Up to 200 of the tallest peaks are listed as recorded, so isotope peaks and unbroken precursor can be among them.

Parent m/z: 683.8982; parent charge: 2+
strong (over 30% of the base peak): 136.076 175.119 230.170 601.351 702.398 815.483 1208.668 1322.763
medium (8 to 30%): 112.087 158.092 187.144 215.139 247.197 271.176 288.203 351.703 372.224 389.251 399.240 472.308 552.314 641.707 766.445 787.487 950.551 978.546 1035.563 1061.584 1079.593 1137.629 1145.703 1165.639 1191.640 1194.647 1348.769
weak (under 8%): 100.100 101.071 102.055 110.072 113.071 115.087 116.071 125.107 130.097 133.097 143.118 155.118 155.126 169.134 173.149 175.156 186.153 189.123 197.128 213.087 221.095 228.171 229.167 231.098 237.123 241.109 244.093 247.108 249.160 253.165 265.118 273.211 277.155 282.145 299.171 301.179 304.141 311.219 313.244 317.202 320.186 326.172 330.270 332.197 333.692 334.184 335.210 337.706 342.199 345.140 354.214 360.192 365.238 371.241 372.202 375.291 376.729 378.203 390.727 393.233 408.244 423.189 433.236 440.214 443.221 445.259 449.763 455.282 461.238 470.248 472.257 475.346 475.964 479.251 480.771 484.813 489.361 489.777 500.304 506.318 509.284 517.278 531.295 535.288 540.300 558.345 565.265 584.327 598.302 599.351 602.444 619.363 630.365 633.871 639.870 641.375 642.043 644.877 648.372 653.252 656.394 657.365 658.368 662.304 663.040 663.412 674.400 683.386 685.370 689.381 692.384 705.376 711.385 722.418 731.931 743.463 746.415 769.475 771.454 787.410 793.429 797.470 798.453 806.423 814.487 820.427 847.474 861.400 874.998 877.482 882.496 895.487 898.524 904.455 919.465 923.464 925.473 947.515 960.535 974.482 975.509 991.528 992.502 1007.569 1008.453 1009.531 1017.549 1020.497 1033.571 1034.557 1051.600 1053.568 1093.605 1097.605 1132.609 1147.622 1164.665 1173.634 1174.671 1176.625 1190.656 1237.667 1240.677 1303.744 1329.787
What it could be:
1. (+229.16)-KNETLYTIR | 90%
Modified residues: a TMT 6/10/11-plex tag on the N-terminus | Elemental formula: C58[13C]4H104N15[15N]O18 | Share of listed intensity explained: 59% | Residues whose order the peaks leave open: none
What each peak is: 175.119 -> y1, 230.170 -> tag ion, 815.483 -> b5, 702.398 -> b4, 136.076 -> imm(Y), 601.351 -> b3, 766.445 -> y6, 978.546 -> b6, 1079.593 -> b7, 787.487 -> a5, 1061.584 -> b7-H2O, 187.144 -> TL-CO internal, 472.308 -> b2, 271.176 -> y2-NH3, 950.551 -> a6, 399.240 -> b5-H2O(2+), 158.092 -> y1-NH3, 288.203 -> y2, 351.703 -> b4(2+), 215.139 -> TL internal, 372.224 -> y3-NH3, 389.251 -> y3, 552.314 -> y4, 112.087 -> imm(R-NH3), 535.288 -> y4-NH3, 895.487 -> y7, 1009.531 -> y8, 674.400 -> a4, 360.192 -> TLY-H2O internal, 1051.600 -> a7, 992.502 -> y8-NH3, 408.244 -> b5(2+), 265.118 -> YT internal, 531.295 -> b7-H2O(2+), 330.270 -> a1, 797.470 -> b5-H2O, 540.300 -> b7(2+), 247.108 -> YT-H2O internal, 378.203 -> TLY internal, 102.055 -> imm(E), 1174.671 -> b8-H2O, 244.093 -> NE internal, 197.128 -> TL-H2O internal, 237.123 -> YT-CO internal, 489.777 -> b6(2+), 249.160 -> LY-CO internal, 213.087 -> ET-H2O internal, 480.771 -> b6-H2O(2+), 455.282 -> b2-NH3, 345.140 -> NET internal, 231.098 -> ET internal, 371.241 -> y3-H2O, 991.528 -> y8-H2O, 877.482 -> y7-H2O, 277.155 -> LY internal, 798.453 -> b5-NH3, 648.372 -> y5-NH3, 960.535 -> b6-H2O, 479.251 -> TLYT internal, 584.327 -> b3-NH3

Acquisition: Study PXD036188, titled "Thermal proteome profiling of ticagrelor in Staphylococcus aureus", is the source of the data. The specimen is from Staphylococcus aureus. Sample conditions: tmt mix: ticagrelor doses and temperatures (2D thermal proteome profiling). Digest: trypsin. Acquisition instrument: Q Exactive.